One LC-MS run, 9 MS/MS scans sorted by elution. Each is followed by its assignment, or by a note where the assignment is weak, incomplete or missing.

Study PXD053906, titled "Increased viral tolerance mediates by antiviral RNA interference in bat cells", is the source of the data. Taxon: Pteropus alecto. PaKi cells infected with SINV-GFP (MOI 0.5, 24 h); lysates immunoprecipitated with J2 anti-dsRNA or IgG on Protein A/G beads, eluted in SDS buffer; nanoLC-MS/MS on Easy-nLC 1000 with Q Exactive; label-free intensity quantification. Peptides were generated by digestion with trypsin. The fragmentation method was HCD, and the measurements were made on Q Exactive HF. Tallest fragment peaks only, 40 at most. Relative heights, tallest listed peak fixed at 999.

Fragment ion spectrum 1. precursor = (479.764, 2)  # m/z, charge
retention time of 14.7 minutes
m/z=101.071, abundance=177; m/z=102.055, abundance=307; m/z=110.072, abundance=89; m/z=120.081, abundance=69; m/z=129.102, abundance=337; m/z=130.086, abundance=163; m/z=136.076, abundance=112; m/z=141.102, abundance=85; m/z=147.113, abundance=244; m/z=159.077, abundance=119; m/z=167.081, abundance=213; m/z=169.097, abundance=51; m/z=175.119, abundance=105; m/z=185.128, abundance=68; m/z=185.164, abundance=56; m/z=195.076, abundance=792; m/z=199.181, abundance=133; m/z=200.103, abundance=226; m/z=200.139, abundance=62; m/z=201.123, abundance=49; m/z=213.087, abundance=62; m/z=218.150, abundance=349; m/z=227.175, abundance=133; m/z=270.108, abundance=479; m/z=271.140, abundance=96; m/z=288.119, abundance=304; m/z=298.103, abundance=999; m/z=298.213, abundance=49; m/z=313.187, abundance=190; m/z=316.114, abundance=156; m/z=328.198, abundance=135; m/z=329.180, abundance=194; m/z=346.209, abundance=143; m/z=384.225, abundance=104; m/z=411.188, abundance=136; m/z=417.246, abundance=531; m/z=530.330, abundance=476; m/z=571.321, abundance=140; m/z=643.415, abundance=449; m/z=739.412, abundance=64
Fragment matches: 147.11 (y1), 218.15 (y2), 346.21 (y3), 417.25 (y4), 530.33 (y5), 643.42 (y6), 316.11 (b2), 129.10 (y1-H2O), 130.09 (y1-NH3), 200.14 (y2-H2O), 201.12 (y2-NH3), 328.20 (y3-H2O), 329.18 (y3-NH3), 298.10 (b2-H2O), 411.19 (b3-H2O), 102.06 (a1), 288.12 (a2), 185.13 (internal LA), 199.18 (internal IL-CO), 200.10 (internal AQ), 227.18 (internal IL), 271.14 (internal AQA), 298.21 (internal ILA), 313.19 (internal LAQ), 384.23 (internal LAQA), 101.07 (imm(Q))
Rank 1: EE(+57.02)ILAQAK 0.30; (+57.02)-EEILAQAK 0.25; E(+57.02)EILAQAK 0.20
Too few site-determining ions to place the modification firmly.

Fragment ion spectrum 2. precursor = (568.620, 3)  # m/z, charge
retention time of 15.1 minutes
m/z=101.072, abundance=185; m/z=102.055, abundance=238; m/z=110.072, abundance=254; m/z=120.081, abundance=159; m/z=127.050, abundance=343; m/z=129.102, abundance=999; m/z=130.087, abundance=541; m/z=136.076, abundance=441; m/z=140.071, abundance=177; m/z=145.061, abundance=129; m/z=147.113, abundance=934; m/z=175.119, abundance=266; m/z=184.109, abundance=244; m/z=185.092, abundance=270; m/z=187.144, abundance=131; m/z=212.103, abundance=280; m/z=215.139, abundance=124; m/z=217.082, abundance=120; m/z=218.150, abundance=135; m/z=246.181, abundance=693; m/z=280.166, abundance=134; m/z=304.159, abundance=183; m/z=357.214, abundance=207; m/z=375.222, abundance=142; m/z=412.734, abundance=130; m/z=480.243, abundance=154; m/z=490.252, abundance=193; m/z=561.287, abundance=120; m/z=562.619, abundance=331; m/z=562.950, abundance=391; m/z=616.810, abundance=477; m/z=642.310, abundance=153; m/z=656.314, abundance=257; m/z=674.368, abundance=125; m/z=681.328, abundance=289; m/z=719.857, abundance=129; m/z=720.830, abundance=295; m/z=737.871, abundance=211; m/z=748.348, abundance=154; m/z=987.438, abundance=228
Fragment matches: 147.11 (y1), 246.18 (y2), 375.22 (y3), 490.25 (y4), 561.29 (y5), 674.37 (y6), 616.81 (y11++), 681.33 (y12++), 737.87 (y13++), 129.10 (y1-H2O), 130.09 (y1-NH3), 357.21 (y3-H2O), 212.10 (b2-H2O), 656.31 (b12-H2O++), 720.83 (b13-H2O++), 101.07 (a1), 562.62 (precursor-H2O+++), 562.95 (precursor-NH3+++), 187.14 (internal TL-CO), 215.14 (internal TL), 217.08 (internal ES), 102.06 (imm(E))
Rank 1: QTLESERGELAN(+0.98)EVK 0.99

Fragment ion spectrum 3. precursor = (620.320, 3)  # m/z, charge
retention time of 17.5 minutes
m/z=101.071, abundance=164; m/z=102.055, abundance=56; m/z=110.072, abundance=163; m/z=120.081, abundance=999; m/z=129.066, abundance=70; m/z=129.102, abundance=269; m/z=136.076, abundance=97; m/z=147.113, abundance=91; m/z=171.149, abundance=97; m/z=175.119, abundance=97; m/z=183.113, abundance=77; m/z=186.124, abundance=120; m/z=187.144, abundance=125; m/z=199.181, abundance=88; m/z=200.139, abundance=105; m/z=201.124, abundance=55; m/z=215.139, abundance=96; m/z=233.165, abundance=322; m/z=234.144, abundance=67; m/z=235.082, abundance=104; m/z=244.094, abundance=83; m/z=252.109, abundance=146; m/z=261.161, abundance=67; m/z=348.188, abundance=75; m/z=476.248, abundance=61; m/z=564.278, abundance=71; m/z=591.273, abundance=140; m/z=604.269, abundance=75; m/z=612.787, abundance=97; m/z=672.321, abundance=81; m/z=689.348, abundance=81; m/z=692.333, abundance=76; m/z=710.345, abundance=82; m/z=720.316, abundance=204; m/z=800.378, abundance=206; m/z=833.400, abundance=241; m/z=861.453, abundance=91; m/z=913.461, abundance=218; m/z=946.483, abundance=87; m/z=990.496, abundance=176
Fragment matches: 147.11 (y1), 234.14 (y2), 348.19 (y3), 476.25 (y4), 591.27 (y5), 720.32 (y6), 833.40 (y7), 946.48 (y8), 186.12 (b1), 672.32 (b5), 800.38 (b6), 913.46 (b7), 129.10 (y1-H2O), 101.07 (imm(Q)), 102.06 (imm(E))
Rank 1: (+57.02)-KLEEDQIILEDQNSK 0.40; K(+57.02)LEEDQIILEDQNSK 0.10; KLE(+57.02)EDQIILEDQNSK 0.10; KLEE(+57.02)DQIILEDQNSK 0.10
Too few site-determining ions to place the modification firmly.

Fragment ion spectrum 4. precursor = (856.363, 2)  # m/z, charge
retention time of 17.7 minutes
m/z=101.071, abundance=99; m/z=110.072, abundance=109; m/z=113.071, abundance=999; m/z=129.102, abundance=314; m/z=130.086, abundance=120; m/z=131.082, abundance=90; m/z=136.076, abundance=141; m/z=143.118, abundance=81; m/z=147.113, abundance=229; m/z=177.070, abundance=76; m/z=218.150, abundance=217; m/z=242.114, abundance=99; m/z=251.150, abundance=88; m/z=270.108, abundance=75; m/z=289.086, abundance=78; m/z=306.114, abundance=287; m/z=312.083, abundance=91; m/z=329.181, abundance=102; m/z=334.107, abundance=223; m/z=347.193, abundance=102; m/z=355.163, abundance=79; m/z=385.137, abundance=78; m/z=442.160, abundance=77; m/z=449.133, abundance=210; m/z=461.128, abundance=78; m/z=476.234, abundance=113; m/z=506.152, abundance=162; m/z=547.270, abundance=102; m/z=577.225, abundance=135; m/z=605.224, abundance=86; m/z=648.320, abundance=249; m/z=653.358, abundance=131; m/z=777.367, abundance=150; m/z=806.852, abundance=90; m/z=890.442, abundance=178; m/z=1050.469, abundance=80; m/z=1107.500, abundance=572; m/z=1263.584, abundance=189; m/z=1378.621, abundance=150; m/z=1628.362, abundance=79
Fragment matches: 147.11 (y1), 218.15 (y2), 347.19 (y3), 476.23 (y4), 547.27 (y5), 648.32 (y6), 777.37 (y7), 890.44 (y8), 1050.47 (y9), 1107.50 (y10), 1263.58 (y12), 1378.62 (y13), 334.11 (b2), 449.13 (b3), 506.15 (b4), 605.22 (b5), 129.10 (y1-H2O), 130.09 (y1-NH3), 329.18 (y3-H2O), 270.11 (b2-CH4SO), 385.14 (b3-CH4SO), 442.16 (b4-CH4SO), 177.07 (a1), 306.11 (a2), 577.23 (a5)
Rank 1: (+57.02)-M(+15.99)EDGVGC(+57.02)LETAEEAK 0.55; M(+15.99)E(+57.02)DGVGC(+57.02)LETAEEAK 0.20
Too few site-determining ions to place the modification firmly.

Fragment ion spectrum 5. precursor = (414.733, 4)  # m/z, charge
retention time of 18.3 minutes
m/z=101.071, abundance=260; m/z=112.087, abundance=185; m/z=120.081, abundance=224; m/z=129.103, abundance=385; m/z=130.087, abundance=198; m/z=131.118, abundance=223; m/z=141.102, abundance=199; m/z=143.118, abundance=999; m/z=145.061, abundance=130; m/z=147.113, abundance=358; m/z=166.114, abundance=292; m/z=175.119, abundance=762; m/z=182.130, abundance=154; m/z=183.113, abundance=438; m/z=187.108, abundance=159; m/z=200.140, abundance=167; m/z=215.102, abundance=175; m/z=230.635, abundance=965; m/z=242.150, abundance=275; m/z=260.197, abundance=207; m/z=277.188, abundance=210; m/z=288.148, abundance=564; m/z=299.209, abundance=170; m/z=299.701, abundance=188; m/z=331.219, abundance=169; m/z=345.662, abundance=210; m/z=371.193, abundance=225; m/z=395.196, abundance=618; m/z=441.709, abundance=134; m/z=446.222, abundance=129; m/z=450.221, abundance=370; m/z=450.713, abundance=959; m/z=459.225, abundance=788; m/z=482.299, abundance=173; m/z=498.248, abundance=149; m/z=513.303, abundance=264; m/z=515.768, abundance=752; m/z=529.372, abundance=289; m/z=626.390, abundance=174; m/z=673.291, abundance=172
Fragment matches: 175.12 (y1), 331.22 (y2), 166.11 (y2++), 230.64 (y3++), 288.15 (y4++), 345.66 (y5++), 395.20 (y6++), 459.23 (y7++), 515.77 (y8++), 299.21 (b2), 513.30 (b4), 626.39 (b5), 673.29 (y5-NH3), 450.22 (y7-H2O++), 450.71 (y7-NH3++), 141.10 (b2-H2O++), 143.12 (a1), 187.11 (internal DV-CO), 215.10 (internal DV), 242.15 (internal LQ), 101.07 (imm(Q)), 112.09 (imm(R-NH3))
Rank 1: (+57.02)-LKDVLLQVDDERR 0.50; LK(+57.02)DVLLQVDDERR 0.20
Too few site-determining ions to place the modification firmly.

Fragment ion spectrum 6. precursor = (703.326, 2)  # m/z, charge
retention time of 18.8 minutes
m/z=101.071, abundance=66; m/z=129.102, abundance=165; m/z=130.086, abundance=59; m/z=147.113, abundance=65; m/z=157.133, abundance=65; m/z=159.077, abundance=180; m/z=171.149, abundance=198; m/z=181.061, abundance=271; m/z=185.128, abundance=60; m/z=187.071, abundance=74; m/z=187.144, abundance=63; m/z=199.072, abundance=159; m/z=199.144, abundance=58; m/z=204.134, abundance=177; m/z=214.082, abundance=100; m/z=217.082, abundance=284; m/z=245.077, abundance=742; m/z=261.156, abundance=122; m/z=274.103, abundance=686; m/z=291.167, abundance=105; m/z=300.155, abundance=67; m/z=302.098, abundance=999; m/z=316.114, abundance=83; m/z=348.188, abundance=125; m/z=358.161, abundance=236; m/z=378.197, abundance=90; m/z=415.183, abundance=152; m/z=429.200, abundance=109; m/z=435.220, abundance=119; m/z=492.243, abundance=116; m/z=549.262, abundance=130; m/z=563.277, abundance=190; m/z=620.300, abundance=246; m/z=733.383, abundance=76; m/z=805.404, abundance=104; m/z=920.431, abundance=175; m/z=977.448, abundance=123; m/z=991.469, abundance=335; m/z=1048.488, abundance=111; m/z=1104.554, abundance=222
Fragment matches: 147.11 (y1), 204.13 (y2), 291.17 (y3), 348.19 (y4), 435.22 (y5), 549.26 (y6), 620.30 (y7), 733.38 (y8), 977.45 (y10), 1048.49 (y11), 245.08 (b2), 358.16 (b3), 429.20 (b4), 129.10 (y1-H2O), 130.09 (y1-NH3), 217.08 (a2), 300.16 (internal LAD), 316.11 (internal ADE)
Rank 1: DELADEIANSGSGK 0.75

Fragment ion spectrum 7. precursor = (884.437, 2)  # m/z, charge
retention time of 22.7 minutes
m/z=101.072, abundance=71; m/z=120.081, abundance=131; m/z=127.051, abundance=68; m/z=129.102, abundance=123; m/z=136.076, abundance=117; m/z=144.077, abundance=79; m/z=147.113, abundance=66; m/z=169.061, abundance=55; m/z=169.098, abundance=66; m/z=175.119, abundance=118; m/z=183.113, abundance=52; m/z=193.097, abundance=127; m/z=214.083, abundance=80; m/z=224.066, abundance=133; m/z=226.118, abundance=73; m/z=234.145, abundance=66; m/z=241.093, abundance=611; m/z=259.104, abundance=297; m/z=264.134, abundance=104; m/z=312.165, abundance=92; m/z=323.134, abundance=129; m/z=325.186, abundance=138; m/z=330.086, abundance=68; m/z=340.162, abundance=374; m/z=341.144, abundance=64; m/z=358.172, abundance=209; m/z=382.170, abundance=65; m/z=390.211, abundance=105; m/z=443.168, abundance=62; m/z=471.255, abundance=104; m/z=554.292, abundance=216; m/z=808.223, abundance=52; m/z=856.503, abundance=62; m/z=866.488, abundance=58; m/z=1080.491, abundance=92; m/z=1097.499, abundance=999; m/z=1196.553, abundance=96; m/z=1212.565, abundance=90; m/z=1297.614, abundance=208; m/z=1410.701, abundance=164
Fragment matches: 175.12 (y1), 390.21 (y3), 1097.50 (y9), 1297.61 (y11), 1410.70 (y12), 259.10 (b2), 358.17 (b3), 471.26 (b4), 241.09 (b2-H2O), 340.16 (b3-H2O), 341.14 (b3-NH3), 554.29 (b5-H2O), 144.08 (a1), 169.10 (internal PA), 101.07 (imm(Q)), 120.08 (imm(F)), 136.08 (imm(Y))
Rank 1: (+57.02)-NSVITVPAYFNDSQR 0.70

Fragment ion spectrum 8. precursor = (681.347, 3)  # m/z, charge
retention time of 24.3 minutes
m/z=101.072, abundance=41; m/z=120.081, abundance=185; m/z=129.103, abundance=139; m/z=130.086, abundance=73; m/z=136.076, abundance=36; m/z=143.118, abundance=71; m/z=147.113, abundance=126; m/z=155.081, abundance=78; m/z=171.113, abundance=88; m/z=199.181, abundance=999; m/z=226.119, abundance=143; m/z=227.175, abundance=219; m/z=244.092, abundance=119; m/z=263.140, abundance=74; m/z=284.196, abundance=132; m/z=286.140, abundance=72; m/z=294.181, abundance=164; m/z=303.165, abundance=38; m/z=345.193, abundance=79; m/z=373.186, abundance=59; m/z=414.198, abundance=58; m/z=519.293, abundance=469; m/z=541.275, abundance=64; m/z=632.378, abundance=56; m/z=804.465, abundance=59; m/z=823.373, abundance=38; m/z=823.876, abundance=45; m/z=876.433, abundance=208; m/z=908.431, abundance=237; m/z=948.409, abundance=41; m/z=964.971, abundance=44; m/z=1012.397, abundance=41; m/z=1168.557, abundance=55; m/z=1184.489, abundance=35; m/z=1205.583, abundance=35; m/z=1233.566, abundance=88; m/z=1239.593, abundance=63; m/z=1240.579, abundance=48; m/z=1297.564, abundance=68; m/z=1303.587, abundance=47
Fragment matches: 147.11 (y1), 294.18 (y2), 519.29 (y5), 632.38 (y6), 804.47 (y8), 1303.59 (y13), 823.37 (y16++), 908.43 (y18++), 964.97 (y19++), 227.18 (b2), 284.20 (b3), 129.10 (y1-H2O), 130.09 (y1-NH3), 1168.56 (y12-CH4SO), 1239.59 (y13-CH4SO), 876.43 (y18-CH4SO++), 199.18 (a2), 143.12 (internal IG-CO), 155.08 (internal PG), 171.11 (internal IG), 226.12 (internal PGA), 244.09 (internal DQ), 286.14 (internal GLD), 373.19 (internal PGAF), 414.20 (internal GLDQ), 101.07 (imm(Q)), 120.08 (imm(F)), 823.88 (y16++ 13C)
Rank 1: IIGLDQVAGM(+15.99)SDTALPGAFK, carrying a sodium ion in place of a proton (+21.982 Da) at an undetermined site 0.90

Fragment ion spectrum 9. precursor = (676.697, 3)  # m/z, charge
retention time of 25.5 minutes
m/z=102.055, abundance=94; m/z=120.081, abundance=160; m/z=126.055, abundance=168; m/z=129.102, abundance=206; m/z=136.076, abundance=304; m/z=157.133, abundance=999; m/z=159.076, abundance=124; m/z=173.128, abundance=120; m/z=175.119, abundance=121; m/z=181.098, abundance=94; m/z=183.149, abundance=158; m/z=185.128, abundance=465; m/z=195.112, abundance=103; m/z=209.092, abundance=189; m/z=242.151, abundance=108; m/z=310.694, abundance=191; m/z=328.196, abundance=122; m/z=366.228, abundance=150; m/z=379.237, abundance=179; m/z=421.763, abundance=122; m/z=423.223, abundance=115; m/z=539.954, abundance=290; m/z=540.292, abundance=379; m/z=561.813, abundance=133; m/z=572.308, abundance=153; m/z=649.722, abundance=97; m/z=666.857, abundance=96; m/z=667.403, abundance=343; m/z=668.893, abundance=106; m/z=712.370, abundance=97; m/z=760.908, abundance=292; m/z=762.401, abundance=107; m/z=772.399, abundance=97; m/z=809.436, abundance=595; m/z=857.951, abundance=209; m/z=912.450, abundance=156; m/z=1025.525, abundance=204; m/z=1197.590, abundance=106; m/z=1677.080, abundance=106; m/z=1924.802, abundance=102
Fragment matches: 175.12 (y1), 712.37 (y5), 912.45 (y7), 1025.53 (y8), 760.91 (y13++), 809.44 (y14++), 857.95 (y15++), 572.31 (y15+++), 185.13 (b2), 157.13 (a2), 423.22 (internal PPLD), 102.06 (imm(E))
Rank 1: AIEPPPLDAVIEAEH(+57.02)TLR 0.25; AIEPPPLDAVIEAE(+57.02)HTLR 0.15
Too few site-determining ions to place the modification firmly.